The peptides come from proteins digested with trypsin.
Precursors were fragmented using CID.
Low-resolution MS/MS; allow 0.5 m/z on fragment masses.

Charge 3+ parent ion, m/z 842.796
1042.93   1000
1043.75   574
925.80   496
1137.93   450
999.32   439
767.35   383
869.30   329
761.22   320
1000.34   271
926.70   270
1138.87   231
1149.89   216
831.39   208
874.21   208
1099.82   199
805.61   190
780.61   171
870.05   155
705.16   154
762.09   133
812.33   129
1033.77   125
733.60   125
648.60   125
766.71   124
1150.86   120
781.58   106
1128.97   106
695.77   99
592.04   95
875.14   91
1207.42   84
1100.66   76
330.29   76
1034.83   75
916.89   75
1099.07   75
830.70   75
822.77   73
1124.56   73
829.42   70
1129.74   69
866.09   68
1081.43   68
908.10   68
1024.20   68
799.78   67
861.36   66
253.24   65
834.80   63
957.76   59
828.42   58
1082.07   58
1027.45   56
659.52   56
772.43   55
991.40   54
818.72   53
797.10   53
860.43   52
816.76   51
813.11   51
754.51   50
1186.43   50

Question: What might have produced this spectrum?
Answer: IDTLSFLNTILIHHQPAVFLPH (near certain, 99%)

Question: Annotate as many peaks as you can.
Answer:
253.24  y2
330.29  b3
592.04  y10++
648.60  y11++
705.16  y12++
761.22  y13++
772.43  b7-H2O
780.61  y7
781.58  y7 iso1
812.33  y14++
869.30  y15++
874.21  b15++
925.80  y16++
999.32  y17++
1027.45  y9-H2O
1033.77  y18-H2O++
1042.93  y18++
1099.07  y19++
1137.93  b20++
1149.89  y20++
1186.43  b21++
1207.42  y21++